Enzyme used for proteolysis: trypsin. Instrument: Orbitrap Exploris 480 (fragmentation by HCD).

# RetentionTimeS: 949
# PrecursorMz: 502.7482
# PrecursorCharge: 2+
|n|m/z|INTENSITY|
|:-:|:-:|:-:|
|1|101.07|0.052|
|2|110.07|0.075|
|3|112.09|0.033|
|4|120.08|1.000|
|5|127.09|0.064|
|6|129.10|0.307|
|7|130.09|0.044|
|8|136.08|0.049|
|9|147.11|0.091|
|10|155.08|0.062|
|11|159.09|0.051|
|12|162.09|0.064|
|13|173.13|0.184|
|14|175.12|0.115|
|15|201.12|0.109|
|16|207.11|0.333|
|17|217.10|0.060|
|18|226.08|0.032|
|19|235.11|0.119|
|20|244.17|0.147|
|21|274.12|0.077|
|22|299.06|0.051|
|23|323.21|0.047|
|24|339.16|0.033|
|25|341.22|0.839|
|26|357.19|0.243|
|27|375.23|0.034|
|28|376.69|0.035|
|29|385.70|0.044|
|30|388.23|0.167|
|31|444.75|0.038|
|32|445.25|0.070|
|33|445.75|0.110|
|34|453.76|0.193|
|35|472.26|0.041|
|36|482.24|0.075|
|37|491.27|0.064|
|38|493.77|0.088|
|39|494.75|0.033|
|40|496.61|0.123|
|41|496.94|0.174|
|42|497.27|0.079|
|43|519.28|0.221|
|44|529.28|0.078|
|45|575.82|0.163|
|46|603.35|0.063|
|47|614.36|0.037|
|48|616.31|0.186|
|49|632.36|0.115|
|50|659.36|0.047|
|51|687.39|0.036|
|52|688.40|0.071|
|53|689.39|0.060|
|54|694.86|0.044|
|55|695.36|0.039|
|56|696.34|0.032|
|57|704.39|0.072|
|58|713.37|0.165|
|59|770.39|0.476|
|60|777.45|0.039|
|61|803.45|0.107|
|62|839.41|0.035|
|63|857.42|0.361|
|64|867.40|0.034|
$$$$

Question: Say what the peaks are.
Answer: 120.08 [immonium F], 127.09 [int GP-CO], 129.10 [y1-H2O], 130.09 [y1-NH3], 147.11 [y1], 155.08 [int GP], 207.11 [a2], 217.10 [b2-H2O], 235.11 [b2], 244.17 [y2], 274.12 [b3-H2O], 323.21 [y3-H2O], 341.22 [y3], 357.19 [y7 2+], 376.69 [y8-H2O 2+], 385.70 [y8 2+], 472.26 [y4], 529.28 [y5], 616.31 [y6], 695.36 [y7-H2O], 696.34 [y7-NH3], 713.37 [y7], 770.39 [y8], 839.41 [y9-H2O], 857.42 [y9]

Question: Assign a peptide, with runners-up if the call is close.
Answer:
1) FSGPSGMPPK 99%

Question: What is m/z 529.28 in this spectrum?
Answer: The ion y5 gives the peak at m/z 529.28; it corresponds to the last 5 residues (GMPPK), charge 1+.